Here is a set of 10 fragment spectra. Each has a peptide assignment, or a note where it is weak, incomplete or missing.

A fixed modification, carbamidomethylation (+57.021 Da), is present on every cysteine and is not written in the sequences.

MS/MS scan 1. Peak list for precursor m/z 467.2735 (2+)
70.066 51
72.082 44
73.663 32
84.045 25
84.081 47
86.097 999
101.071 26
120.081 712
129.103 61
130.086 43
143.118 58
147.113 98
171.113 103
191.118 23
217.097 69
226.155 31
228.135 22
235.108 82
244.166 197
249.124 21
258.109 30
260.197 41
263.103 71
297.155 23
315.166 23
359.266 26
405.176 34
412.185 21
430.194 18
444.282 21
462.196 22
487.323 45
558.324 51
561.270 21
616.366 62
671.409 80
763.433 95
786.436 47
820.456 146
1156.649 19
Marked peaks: 147.113 is y1+ +K, 260.197 is y2+ +L, 359.266 is y3+ +V, 487.323 is y4+ +Q, 244.166 is y4++, 616.366 is y5+ +E, 763.433 is y6+ +F, 820.456 is y7+ +G, 171.113 is b2+ +LG, 129.103 is y1-H2O+, 130.086 is y1-NH3+, 143.118 is a2+, 228.135 is internal QV, 258.109 is internal EQ, 405.176 is internal FEQ, 462.196 is internal GFEQ, 72.082 is immonium V, 84.045 is immonium E-H2O, 84.081 is immonium K-NH3, 86.097 is immonium L/I, 101.071 is immonium Q, 120.081 is immonium F
Best hit: LGFEQVLK
Conf.: 0.99
Chemical formula: C44H72N10O12

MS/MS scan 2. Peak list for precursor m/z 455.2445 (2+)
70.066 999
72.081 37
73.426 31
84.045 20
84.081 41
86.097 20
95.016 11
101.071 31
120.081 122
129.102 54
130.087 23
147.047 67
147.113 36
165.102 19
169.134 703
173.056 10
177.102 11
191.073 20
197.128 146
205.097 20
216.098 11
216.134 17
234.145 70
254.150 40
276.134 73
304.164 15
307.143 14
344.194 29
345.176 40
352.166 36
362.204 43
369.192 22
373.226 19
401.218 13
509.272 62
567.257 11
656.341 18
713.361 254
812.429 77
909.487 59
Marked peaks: 147.113 is y1+ +K, 234.145 is y2+ +S, 362.204 is y3+ +Q, 509.272 is y4+ +F, 656.341 is y5+ +F, 713.361 is y6+ +G, 812.429 is y7+ +V, 197.128 is b2+ +PV, 254.150 is b3+ +G, 401.218 is b4+ +F, 129.102 is y1-H2O+, 130.087 is y1-NH3+, 216.134 is y2-H2O+, 344.194 is y3-H2O+, 345.176 is y3-NH3+, 169.134 is a2+, 373.226 is a4+, 909.487 is precursor+, 177.102 is internal GF-CO, 205.097 is internal GF, 216.098 is internal QS, 276.134 is internal FQ, 304.164 is internal VGF, 352.166 is internal GFF, 70.066 is immonium P, 72.081 is immonium V, 84.045 is immonium Q-NH3, 84.081 is immonium K-NH3, 101.071 is immonium Q, 120.081 is immonium F
Best hit: PVGFFQSK
Conf.: 0.99
Chemical formula: C44H64N10O11

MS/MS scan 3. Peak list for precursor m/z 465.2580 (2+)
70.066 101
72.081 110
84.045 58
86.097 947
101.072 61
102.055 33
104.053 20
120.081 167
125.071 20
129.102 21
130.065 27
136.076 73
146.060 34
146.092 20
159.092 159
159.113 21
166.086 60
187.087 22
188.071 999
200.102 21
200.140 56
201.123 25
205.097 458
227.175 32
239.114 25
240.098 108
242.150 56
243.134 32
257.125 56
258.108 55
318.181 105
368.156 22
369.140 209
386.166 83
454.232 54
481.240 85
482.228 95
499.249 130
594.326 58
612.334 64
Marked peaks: 205.097 is y1+ +W, 318.181 is y2+ +L, 257.125 is b2+ +QQ, 386.166 is b3+ +E, 499.249 is b4+ +I, 612.334 is b5+ +I, 187.087 is y1-H2O+, 239.114 is b2-H2O+, 240.098 is b2-NH3+, 368.156 is b3-H2O+, 369.140 is b3-NH3+, 481.240 is b4-H2O+, 482.228 is b4-NH3+, 594.326 is b5-H2O+, 101.072 is a1+, 227.175 is internal II, 243.134 is internal EI, 258.108 is internal QE, 84.045 is immonium E-H2O, 86.097 is immonium L/I, 102.055 is immonium E, 159.092 is immonium W
Best hit: QQEIILW
Conf.: 0.99
Chemical formula: C44H68N10O12

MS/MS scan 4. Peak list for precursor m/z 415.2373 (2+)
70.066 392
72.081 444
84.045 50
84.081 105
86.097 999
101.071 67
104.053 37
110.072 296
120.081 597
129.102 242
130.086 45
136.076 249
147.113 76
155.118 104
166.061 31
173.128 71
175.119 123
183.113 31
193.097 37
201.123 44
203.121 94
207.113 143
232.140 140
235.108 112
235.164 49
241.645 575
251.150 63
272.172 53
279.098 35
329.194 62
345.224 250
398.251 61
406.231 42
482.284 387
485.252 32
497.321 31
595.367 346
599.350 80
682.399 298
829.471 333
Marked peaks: 175.119 is y1+ +R, 232.140 is y2+ +G, 345.224 is y3+ +I, 482.284 is y4+ +H, 241.645 is y4++, 595.367 is y5+ +I, 682.399 is y6+ +S, 235.108 is b2+ +FS, 485.252 is b4+ +IH, 207.113 is a2+, 406.231 is precursor-H2O++, 829.471 is precursor+, 173.128 is internal SI-CO, 183.113 is internal SI-H2O, 201.123 is internal SI, 251.150 is internal IH, 86.097 is immonium L/I, 110.072 is immonium H, 120.081 is immonium F
Best hit: FSIHIGR
Conf.: 0.99
Chemical formula: C38H60N12O9

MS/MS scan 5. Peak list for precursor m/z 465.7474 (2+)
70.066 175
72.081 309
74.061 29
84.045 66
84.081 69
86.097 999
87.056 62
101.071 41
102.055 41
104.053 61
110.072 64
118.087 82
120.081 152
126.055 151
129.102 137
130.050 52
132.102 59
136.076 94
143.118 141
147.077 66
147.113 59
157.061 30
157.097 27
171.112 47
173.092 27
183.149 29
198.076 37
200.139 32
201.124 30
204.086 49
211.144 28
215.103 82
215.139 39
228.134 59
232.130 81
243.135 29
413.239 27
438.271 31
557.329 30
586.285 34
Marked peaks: 118.087 is y1+ +V, 232.130 is y2+ +N, 586.285 is b6+, 215.103 is y2-NH3+, 129.102 is internal GV-CO, 157.097 is internal GV, 200.139 is internal NI-CO, 228.134 is internal NI, 72.081 is immonium V, 86.097 is immonium L/I, 87.056 is immonium N
Best hit: SDGVNIINV
Conf.: 0.50

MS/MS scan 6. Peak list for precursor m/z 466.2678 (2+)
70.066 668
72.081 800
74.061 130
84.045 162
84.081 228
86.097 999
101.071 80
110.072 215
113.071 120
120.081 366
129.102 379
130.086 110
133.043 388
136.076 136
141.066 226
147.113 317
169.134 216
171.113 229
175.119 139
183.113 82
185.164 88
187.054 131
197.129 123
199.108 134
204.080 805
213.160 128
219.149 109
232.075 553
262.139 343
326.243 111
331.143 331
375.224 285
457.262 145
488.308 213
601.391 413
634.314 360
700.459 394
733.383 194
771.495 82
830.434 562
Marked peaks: 147.113 is y1+ +K, 262.139 is y2+ +D, 375.224 is y3+ +L, 488.308 is y4+ +L, 601.391 is y5+ +L, 700.459 is y6+ +V, 771.495 is y7+ +A, 232.075 is b2+ +CA, 331.143 is b3+ +V, 129.102 is y1-H2O+, 130.086 is y1-NH3+, 133.043 is a1+, 204.080 is a2+, 457.262 is precursor-H2O++, 171.113 is internal AV, 185.164 is internal VL-CO, 213.160 is internal VL, 326.243 is internal VLL, 72.081 is immonium V, 84.081 is immonium K-NH3, 86.097 is immonium L/I
Best hit: CAVLLLDK
Conf.: 0.99
Chemical formula: C41H74N10O12S

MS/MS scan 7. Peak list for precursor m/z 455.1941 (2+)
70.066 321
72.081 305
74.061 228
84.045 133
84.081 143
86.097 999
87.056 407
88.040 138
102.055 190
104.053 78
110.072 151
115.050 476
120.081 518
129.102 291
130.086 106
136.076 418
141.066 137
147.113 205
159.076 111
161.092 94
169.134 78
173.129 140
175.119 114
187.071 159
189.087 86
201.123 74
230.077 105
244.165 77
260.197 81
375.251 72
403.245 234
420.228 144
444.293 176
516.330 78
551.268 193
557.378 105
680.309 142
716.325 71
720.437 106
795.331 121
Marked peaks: 147.113 is y1+ +K, 260.197 is y2+ +L, 420.228 is y3+ +C, 551.268 is y4+ +M, 680.309 is y5+ +E, 795.331 is y6+ +D, 115.050 is b1+ +[Carbamyl]-A, 230.077 is b2+ +D, 129.102 is y1-H2O+, 130.086 is y1-NH3+, 87.056 is a1+, 84.045 is immonium E-H2O, 84.081 is immonium K-NH3, 86.097 is immonium L/I, 88.040 is immonium D, 102.055 is immonium E, 104.053 is immonium M
Best hit: [Carbamyl]-ADEMCLK
Conf.: 0.85
Chemical formula: C35H60N10O14S2

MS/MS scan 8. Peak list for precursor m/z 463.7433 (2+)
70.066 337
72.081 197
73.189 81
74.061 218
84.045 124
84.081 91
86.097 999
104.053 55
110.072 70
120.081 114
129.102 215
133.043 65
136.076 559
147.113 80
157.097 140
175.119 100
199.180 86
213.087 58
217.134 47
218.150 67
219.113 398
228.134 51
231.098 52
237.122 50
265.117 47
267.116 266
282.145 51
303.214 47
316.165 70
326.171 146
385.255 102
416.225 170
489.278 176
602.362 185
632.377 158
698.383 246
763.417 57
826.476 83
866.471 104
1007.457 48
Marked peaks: 147.113 is y1+ +K, 218.150 is y2+ +A, 632.377 is y6+, 763.417 is y7+ +M, 129.102 is y1-H2O+, 267.116 is a2+, 219.113 is internal FA, 316.165 is internal PFA, 70.066 is immonium P, 84.081 is immonium K-NH3, 86.097 is immonium L/I, 104.053 is immonium M, 120.081 is immonium F, 136.076 is immonium Y
Best hit: YMGIPFAK
Conf.: 0.75

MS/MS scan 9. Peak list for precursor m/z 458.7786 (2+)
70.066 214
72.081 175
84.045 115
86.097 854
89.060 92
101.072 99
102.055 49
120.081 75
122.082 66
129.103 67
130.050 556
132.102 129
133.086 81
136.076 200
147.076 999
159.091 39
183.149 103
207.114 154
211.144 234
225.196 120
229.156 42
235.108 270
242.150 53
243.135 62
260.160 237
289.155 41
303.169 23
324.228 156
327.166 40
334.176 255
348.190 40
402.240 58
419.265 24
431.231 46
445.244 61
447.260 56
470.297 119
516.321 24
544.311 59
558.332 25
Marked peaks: 147.076 is y1+ +Q, 260.160 is y2+ +L, 470.297 is y4+ +PL, 235.108 is b2+ +YA, 334.176 is b3+ +V, 447.260 is b4+ +L, 544.311 is b5+ +P, 130.050 is y1-NH3+, 242.150 is y2-H2O+, 243.135 is y2-NH3+, 207.114 is a2+, 419.265 is a4+, 516.321 is a5+, 183.149 is internal LP-CO, 211.144 is internal LP, 324.228 is internal LPL, 70.066 is immonium P, 72.081 is immonium V, 84.045 is immonium Q-NH3, 86.097 is immonium L/I, 101.072 is immonium Q, 136.076 is immonium Y
Best hit: YAVLPLLQ
Conf.: 0.99
Chemical formula: C45H73N9O11

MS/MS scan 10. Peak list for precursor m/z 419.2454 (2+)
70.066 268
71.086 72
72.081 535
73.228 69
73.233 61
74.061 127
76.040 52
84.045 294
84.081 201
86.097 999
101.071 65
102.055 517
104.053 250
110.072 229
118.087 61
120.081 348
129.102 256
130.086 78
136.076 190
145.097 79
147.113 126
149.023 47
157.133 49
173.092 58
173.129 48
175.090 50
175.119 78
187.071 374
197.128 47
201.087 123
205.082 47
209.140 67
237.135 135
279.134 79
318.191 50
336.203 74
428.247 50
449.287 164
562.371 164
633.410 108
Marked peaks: 76.040 is y1+ +G, 205.082 is y2+ +E, 237.135 is b2+ +HV, 336.203 is b3+ +V, 449.287 is b4+ +L, 562.371 is b5+ +L, 633.410 is b6+ +A, 187.071 is y2-H2O+, 318.191 is b3-H2O+, 209.140 is a2+, 173.092 is internal AE-CO, 201.087 is internal AE, 72.081 is immonium V, 84.045 is immonium E-H2O, 86.097 is immonium L/I, 102.055 is immonium E, 110.072 is immonium H
Best hit: HVVLLAEG
Conf.: 0.99
Chemical formula: C38H64N10O11

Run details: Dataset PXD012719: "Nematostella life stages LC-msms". Species of origin: Nematostella vectensis. The digesting enzyme was trypsin. Run on Q Exactive. Fragment peaks have been charge-reduced to 1+ wherever their charge could be determined.